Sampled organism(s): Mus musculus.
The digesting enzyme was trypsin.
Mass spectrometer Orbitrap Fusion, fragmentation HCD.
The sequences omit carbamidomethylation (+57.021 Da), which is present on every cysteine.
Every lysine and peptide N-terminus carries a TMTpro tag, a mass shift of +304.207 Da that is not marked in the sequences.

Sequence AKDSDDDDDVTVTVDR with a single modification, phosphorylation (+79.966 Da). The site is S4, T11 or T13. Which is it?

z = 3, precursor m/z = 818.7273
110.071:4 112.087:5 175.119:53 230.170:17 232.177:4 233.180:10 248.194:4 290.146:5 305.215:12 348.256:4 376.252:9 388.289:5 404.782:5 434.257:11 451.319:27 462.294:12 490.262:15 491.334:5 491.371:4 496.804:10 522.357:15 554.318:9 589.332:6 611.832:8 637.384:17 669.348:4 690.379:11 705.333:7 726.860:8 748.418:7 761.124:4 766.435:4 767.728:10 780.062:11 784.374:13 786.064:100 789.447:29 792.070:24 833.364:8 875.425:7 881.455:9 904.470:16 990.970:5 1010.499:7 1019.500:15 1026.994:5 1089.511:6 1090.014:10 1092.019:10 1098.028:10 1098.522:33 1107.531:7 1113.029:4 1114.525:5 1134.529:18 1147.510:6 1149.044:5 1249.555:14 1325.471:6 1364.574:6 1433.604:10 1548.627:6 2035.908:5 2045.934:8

The peptide is AKDS(ph)DDDDDVTVTVDR; the site is S4. y7+ at 789.447, y8+ at 904.470 and y10+ at 1134.529 will fit S4 but will not fit T11. A modification at S4 accounts for y7+ at 789.447, y8+ at 904.470 and y10+ at 1134.529, whereas one at T13 does not.

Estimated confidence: 99%
Explained peaks: 175.12: y1+, 290.15: y2+, 490.26: y4+, 589.33: y5+, 690.38: y6+, 789.45: y7+, 904.47: y8+, 1019.50: y9+, 1134.53: y10+, 1249.56: y11+, 1364.57: y12+, 376.25: b1+, 404.78: b2++, 462.29: b3++, 833.36: b9++, 1433.60: y13-H3PO4+, 1548.63: y14-H3PO4+, 990.97: y15-H3PO4++, 496.80: b4-H3PO4++, 554.32: b5-H3PO4++, 611.83: b6-H3PO4++, 669.35: b7-H3PO4++, 726.86: b8-H3PO4++, 784.37: b9-H3PO4++, 348.26: a1+, 786.06: prec-H3PO4+++, 112.09: imm. R-NH3, 305.22: tag ion